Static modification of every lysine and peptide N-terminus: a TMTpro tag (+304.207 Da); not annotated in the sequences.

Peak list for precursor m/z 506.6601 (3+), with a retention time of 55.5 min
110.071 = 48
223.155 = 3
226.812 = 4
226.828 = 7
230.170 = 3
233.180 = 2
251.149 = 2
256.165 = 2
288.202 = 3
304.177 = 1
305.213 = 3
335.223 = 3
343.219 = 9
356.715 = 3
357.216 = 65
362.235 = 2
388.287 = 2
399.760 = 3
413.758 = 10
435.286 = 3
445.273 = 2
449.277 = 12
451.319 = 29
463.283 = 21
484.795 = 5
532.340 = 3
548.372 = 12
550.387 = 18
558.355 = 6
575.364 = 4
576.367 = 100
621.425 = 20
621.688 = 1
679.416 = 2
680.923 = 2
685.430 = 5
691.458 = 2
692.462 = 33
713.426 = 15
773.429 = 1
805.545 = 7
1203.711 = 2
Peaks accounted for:
- y1, 451.319
- y2, 550.387
- y3, 621.425
- y4, 692.462
- y5, 805.545
- b1, 362.235
- b2, 463.283
- b3, 576.367
- b4, 713.426
- b4^2, 357.216
- b5^2, 413.758
- b6^2, 449.277
- b7^2, 484.795
- b2-18, 445.273
- b3-18, 558.355
- a2, 435.286
- a3, 548.372
- a4, 685.430
- int LH-28, 223.155
- int LH, 251.149
- int IAA, 256.165
- immonium H, 110.071
- intact tag, 305.213
Sequences that fit:
1. GTLHIAAVK 99%
PTMs: only the fixed ones | Chemical formula: C57[13C]14H122N14[15N]4O17 | Theoretical neutral mass: 1516.9586 Da | Mass error: -0.1 ppm | Intensity explained: 88% | Bonds covered: 8 of 8 | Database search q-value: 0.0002 | Protein: Chaperonin GroEL (groEL, Q6MRI1) | Location: 268-276 | Taxon: Bdellovibrio bacteriovorus | Measured neutral mass: 1516.958 Da

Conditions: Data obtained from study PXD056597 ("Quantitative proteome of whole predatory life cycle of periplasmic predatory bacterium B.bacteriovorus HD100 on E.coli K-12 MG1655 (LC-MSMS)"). Species: Bdellovibrio bacteriovorus HD100. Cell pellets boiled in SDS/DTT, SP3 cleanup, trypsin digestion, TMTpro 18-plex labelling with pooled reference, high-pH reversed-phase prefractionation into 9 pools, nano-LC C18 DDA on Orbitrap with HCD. Sample details: strain: HD100 and K-12 MG1655; material: cell pellet; genotype: wild type; medium: Ca/HEPES buffer. The proteins underwent trypsin digestion. Instrument | Orbitrap Fusion Lumos.